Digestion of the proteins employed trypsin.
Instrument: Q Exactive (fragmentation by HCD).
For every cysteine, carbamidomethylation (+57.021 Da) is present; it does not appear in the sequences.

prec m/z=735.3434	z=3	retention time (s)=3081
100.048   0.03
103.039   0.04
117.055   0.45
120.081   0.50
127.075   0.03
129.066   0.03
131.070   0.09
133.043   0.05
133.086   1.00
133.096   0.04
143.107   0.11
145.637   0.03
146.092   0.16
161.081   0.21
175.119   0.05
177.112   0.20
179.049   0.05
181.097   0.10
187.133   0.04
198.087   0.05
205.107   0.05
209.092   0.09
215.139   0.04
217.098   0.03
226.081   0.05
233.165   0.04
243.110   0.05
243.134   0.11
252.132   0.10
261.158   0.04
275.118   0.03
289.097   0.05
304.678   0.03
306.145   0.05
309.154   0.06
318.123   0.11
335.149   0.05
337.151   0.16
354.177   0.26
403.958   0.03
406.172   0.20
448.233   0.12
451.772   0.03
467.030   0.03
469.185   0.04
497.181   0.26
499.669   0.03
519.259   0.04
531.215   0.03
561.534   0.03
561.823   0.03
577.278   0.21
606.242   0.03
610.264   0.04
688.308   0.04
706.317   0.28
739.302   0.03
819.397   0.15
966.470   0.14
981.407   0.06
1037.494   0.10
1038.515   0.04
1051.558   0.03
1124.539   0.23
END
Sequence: (-17.03)-QPAGCLENQVSAFLEEICR (99%)
Formula: C93H146N26O32S2
Calculated mass: 2203.0038 Da
Observed mass: 2203.008 Da
Fragment matches: 120.081 (imm. F), 129.066 (AG internal), 133.043 (imm. C(cam)), 175.119 (y1), 181.097 (a2), 209.092 (b2), 215.139 (LE-CO internal), 233.165 (FL-CO internal), 243.110 (NQ internal), 243.134 (LE internal), 252.132 (a3), 261.158 (FL internal), 289.097 (AGC internal), 306.145 (SAF internal), 309.154 (a4), 318.123 (y2-NH3), 335.149 (y2), 337.151 (b4), 448.233 (y3), 469.185 (a5), 497.181 (b5), 519.259 (y8++), 577.278 (y4), 610.264 (b6), 688.308 (y5-H2O), 706.317 (y5), 739.302 (b7), 819.397 (y6), 966.470 (y7), 981.407 (b9), 1124.539 (y9)